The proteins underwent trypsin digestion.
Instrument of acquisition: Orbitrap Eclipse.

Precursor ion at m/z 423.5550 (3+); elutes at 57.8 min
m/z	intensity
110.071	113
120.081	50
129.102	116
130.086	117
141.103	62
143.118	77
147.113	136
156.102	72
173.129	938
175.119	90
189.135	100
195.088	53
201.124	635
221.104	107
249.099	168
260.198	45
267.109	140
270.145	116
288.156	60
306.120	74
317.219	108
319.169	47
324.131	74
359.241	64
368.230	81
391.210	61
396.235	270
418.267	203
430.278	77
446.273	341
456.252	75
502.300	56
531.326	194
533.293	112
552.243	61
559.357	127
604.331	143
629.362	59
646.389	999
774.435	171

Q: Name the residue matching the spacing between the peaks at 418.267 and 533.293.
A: Between the peaks lies a gap of 115.026, matching aspartate (D), for which the residue mass is 115.027.

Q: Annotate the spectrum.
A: 110.07 -> imm(H); 129.10 -> y1-H2O; 130.09 -> y1-NH3; 147.11 -> y1; 201.12 -> a2; 260.20 -> y2; 306.12 -> int EHG-H2O; 317.22 -> y3; 324.13 -> int EHG; 418.27 -> y4; 456.25 -> y9++; 533.29 -> y5; 552.24 -> b5; 604.33 -> y6; 774.44 -> y8

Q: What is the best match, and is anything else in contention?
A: DIEHGIADTGIK
Confidence in the match: 99%